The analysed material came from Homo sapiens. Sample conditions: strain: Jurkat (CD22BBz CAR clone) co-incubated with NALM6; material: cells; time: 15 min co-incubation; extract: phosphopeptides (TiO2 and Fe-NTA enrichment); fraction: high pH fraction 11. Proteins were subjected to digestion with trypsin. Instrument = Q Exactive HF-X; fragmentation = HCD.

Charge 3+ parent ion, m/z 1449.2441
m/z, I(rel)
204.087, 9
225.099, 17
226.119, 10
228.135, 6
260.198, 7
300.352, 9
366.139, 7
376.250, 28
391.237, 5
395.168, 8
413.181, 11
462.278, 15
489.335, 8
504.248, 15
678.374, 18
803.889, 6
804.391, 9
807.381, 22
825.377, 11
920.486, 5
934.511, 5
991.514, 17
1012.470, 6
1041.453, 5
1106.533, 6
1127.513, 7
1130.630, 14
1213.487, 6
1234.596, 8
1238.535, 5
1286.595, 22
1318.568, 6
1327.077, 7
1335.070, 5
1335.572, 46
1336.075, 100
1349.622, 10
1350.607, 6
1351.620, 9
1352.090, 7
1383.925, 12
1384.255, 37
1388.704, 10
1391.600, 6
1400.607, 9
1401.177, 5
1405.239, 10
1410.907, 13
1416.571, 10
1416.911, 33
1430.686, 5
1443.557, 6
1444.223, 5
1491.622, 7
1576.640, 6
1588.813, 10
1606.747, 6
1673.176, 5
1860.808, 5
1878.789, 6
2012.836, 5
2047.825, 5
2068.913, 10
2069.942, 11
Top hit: HSTSPSLDSEYNEELNEDDS(ph)QS(ph)DEKDQDAIETDAMIK
Conf.: 0.85
Mods: phosphorylation on S20 and phosphorylation on S22; Formula: C169H263N45O83P2S; Monoisotopic mass: 4344.6938 Da; Mass error: +3.8 ppm; Intensity explained: 31%; Bonds covered: 17 of 36; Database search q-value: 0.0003; Source protein: Replication factor C subunit 1 (RFC1, P35251); Protein positions: 1085-1121; Precursor neutral mass: 4344.710 Da
Annotation: 1416.911 (parent-H3PO4+++ isotope), 807.381 (y7), 225.099 (b2), 991.514 (y9), 462.278 (y4), 825.377 (b8), 413.181 (b4), 1416.571 (parent-H3PO4+++), 1349.622 (y12), 804.391 (y14++ isotope), 1234.596 (y11), 395.168 (b4-H2O), 260.198 (y2), 1606.747 (y14), 803.889 (y14++), 1576.640 (b14), 1318.568 (b12), 1106.533 (y10), 1443.557 (parent-NH3+++), 1041.453 (b10), 920.486 (y8), 391.237 (y3), 2047.825 (b18)